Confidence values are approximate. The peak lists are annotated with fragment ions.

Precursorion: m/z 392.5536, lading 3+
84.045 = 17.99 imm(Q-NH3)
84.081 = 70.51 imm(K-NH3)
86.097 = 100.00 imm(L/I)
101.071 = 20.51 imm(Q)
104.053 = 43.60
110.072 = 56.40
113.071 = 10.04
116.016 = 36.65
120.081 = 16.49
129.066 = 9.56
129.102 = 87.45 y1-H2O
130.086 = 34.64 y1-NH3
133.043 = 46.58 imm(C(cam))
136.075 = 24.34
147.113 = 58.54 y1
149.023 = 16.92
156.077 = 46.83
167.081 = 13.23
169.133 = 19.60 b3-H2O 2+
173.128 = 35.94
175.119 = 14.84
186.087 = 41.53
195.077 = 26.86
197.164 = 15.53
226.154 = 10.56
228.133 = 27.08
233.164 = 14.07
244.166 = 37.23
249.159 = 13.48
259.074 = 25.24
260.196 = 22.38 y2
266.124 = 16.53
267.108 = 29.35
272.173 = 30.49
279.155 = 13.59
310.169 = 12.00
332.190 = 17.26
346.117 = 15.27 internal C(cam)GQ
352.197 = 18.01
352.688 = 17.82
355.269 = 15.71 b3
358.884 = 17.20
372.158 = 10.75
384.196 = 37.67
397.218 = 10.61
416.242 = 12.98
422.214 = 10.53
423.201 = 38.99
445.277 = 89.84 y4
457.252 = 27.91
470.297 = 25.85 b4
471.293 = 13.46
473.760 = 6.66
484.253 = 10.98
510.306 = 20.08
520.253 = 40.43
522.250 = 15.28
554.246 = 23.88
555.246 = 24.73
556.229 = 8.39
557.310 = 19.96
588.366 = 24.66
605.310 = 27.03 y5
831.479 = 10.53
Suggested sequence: KIIDTC(cam)GQIK
Certainty: confident, 99%
Runners-up: none found
Mods: carbamidomethylation on C6
Chemical formula: C50H90N14O16S
Monoisotopic mass: 1174.6380 Da
Backbone bonds with an ion: 6 of 9
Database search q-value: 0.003
Protein's organism: Psylliodes chrysocephalus
Precursor neutral mass: 1174.639 Da

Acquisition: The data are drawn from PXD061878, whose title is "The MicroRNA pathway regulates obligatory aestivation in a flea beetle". Taxon: Psylliodes chrysocephalus. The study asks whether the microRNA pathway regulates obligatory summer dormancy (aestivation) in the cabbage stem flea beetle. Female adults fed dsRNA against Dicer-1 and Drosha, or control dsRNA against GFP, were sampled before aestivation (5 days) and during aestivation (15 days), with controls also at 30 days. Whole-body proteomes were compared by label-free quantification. The sample: material: whole body, adult females (pool of 4). Proteins were subjected to digestion with trypsin. The instrument was Q Exactive, and the fragmentation method was HCD.